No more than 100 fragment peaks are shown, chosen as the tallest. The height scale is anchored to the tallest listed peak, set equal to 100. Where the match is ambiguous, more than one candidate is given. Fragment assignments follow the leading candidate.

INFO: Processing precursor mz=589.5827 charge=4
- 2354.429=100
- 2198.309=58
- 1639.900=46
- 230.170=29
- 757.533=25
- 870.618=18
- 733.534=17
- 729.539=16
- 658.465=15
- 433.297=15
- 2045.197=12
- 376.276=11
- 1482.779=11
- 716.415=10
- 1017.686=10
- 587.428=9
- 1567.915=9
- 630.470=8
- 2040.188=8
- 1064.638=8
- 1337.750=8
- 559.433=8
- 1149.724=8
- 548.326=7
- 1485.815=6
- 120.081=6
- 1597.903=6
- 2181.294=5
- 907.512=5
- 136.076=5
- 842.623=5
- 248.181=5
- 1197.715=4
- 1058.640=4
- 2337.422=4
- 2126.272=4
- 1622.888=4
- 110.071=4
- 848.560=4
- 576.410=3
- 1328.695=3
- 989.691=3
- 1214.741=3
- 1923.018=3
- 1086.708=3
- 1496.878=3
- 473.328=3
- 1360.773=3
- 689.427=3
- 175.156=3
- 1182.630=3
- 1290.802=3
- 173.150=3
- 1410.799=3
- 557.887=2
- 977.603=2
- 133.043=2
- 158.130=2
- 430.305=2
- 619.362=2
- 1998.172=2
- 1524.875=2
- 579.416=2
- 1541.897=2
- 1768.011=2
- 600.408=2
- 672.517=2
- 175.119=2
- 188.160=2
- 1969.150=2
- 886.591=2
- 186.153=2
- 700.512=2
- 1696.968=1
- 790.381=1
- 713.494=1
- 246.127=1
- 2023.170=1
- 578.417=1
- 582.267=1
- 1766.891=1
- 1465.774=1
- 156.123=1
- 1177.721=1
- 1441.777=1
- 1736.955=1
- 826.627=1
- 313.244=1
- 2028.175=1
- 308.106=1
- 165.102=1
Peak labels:
| m/z | ion |
|---|---|
| 376.276 | y(1) +K(+229.16) |
| 433.297 | y(2) +G |
| 548.326 | y(3) +N(+0.98) |
| 619.362 | y(4) +A |
| 716.415 | y(5) +P |
| 587.428 | b(1) +(+229.16)-K(+229.16) |
| 700.512 | b(2) +L |
| 886.591 | b(3) +W |
| 1058.640 | b(5) +GD |
| 1214.741 | b(6) +R |
| 1524.875 | b(8) +YF |
| 1639.900 | b(9) +D |
| 1736.955 | b(10) +P |
| 1923.018 | b(12) +AN(+0.98) |
| 1197.715 | b(6)-17 |
| 1360.773 | b(7)-17 |
| 1622.888 | b(9)-17 |
| 559.433 | a(1) |
| 672.517 | a(2) |
| 1496.878 | a(8) |
| 582.267 | int(DRYF) |
| 120.081 | imm F |
| 136.076 | imm Y |
| 230.170 | intact tag |
Top candidate: (+229.16)-K(+229.16)LWGDRYFDPAN(+0.98)GK(+229.16) (confidence 99%)
Chemical formula: C101[13C]12H170N23[15N]3O28
Calculated mass: 2354.2992 Da
Explained intensity: 29%
Protein: Elongation factor 2 (EEF2, P13639)
Residues: 259-272
Residues the ladder does not order: G4-D5, Y7-F8

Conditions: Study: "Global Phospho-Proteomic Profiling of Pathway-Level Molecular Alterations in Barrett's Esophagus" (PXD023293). The biological source of the sample is Homo sapiens. Sample details: material: esophageal biopsy; multiplexed: Barrett's esophagus, paired adjacent normal and non-Barrett's control biopsies. Proteins were subjected to digestion with trypsin. The instrument used was Q Exactive HF-X. The software merged each recognised isotope cluster into one peak at charge 1.